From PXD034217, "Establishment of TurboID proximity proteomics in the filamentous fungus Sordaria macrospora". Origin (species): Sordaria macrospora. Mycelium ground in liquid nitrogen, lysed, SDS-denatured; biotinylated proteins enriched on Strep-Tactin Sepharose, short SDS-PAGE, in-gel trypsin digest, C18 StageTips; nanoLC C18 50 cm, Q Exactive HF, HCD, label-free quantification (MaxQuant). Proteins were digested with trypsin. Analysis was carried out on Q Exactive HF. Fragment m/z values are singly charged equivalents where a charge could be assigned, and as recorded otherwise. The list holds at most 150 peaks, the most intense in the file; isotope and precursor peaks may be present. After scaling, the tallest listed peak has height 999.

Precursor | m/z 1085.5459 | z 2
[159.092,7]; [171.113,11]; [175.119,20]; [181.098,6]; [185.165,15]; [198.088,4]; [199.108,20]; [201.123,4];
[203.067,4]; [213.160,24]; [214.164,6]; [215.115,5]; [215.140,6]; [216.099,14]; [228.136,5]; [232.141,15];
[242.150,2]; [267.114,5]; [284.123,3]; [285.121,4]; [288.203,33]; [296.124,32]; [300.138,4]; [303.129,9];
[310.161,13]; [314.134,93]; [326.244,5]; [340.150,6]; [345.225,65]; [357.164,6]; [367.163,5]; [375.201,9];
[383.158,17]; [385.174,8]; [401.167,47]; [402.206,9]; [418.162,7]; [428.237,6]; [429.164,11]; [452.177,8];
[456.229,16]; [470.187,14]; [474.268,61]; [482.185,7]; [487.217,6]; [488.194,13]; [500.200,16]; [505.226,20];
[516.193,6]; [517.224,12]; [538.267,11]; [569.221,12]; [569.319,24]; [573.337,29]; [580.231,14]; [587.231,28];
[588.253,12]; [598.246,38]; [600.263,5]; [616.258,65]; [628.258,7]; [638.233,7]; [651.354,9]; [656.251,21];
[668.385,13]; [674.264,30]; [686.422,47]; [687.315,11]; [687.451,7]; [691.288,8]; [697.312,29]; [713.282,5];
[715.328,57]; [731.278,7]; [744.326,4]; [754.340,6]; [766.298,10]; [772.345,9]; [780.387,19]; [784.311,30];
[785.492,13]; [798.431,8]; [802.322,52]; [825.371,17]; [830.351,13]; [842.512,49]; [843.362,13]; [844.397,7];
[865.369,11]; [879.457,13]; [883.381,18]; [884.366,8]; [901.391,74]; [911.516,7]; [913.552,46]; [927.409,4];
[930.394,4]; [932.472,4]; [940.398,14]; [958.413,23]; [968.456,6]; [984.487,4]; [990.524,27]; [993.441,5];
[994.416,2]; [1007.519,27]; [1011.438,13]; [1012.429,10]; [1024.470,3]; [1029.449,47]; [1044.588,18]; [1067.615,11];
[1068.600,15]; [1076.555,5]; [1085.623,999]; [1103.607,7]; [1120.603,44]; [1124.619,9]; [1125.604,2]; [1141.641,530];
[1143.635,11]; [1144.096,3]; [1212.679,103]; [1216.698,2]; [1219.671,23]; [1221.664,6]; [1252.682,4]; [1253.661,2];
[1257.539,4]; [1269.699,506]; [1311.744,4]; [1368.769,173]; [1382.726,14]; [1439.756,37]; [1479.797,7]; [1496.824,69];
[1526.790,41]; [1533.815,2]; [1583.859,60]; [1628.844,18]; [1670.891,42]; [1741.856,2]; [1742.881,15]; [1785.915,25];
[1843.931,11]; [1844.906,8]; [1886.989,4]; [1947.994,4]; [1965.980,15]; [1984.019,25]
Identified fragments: 175.119: y1+; 288.203: y2+; 474.268: y3+; 573.337: y4+; 686.422: y5+; 785.492: y6+; 842.512: y7+; 913.552: y8+; 1044.588: y9+; 1141.641: y10+; 1212.679: y11+; 1269.699: y12+; 1368.769: y13+; 1496.824: y14+; 1583.859: y15+; 1670.891: y16+; 1785.915: y17+; 1984.019: y19+; 284.123: b3+; 385.174: b4+; 500.200: b5+; 587.231: b6+; 674.264: b7+; 802.322: b8+; 901.391: b9+; 958.413: b10+; 1029.449: b11+; 1257.539: b13+; 1124.619: y10-NH3+; 1252.682: y12-NH3+; 1479.797: y14-NH3+; 367.163: b4-H2O+; 482.185: b5-H2O+; 569.221: b6-H2O+; 656.251: b7-H2O+; 784.311: b8-H2O+; 883.381: b9-H2O+; 884.366: b9-NH3+; 940.398: b10-H2O+; 1011.438: b11-H2O+; 171.113: PT-CO internal; 181.098: PT-H2O internal; 185.165: VL-CO internal; 198.088: SQ-H2O internal; 199.108: PT internal; 203.067: DS internal; 213.160: VL internal; 216.099: SQ internal; 228.136: QV internal; 285.121: SSQ-H2O internal; 296.124: DPT-H2O internal; 300.138: APM internal; 303.129: SSQ internal; 314.134: DPT internal; 401.167: PTDS internal; 429.164: DPTD internal; 456.229: PMAGV internal; 616.258: PTDSSQ internal; 214.164: VL internal 13C
Best match: ADPTDSSQVGAPMAGVLVE(cam)LR
Match probability: 70%
Lower-ranked matches: none in contention
Measured neutral mass: 2169.077 Da